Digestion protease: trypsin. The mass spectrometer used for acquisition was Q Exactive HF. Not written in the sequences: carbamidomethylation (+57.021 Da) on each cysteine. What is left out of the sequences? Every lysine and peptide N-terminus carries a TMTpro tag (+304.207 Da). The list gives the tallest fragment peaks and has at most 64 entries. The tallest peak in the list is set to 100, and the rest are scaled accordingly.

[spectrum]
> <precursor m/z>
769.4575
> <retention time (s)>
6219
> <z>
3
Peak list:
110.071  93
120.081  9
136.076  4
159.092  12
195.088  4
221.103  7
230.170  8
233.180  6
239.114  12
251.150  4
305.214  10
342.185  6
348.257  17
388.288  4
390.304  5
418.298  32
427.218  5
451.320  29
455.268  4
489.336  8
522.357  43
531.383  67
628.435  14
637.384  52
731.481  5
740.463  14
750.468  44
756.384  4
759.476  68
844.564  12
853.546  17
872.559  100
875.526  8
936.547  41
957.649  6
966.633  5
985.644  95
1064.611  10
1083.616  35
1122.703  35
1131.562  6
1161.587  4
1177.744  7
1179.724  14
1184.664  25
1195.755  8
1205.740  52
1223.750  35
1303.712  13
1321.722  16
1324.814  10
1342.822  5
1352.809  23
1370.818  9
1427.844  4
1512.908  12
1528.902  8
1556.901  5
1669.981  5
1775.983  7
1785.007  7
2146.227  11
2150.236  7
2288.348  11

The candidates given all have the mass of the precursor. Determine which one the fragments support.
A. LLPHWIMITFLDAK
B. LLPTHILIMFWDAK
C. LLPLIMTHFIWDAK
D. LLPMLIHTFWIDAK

D - LLPMLIHTFWIDAK. For the b and y ions, the match counts are 11 for A, 9 for B, 15 for C and 21 for D.

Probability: 99%
Peaks accounted for: 110.071 immonium H | 120.081 immonium F | 159.092 immonium W | 221.103 int HT-18 | 239.114 int HT | 251.150 int IH | 305.214 intact tag | 342.185 int LPM | 390.304 a1 | 418.298 b1 | 451.320 y1 | 455.268 int LPML | 522.357 y2 | 531.383 b2 | 628.435 b3 | 637.384 y3 | 731.481 a4 | 750.468 y4 | 759.476 b4 | 844.564 a5 | 872.559 b5 | 936.547 y5 | 957.649 a6 | 985.644 b6 | 1083.616 y6 | 1122.703 b7 | 1184.664 y7 | 1195.755 a8 | 1205.740 b8-18 | 1223.750 b8 | 1303.712 y8-18 | 1321.722 y8 | 1342.822 a9 | 1352.809 b9-18 | 1370.818 b9 | 1528.902 a10 | 1556.901 b10 | 1669.981 b11 | 1775.983 y12 | 1785.007 b12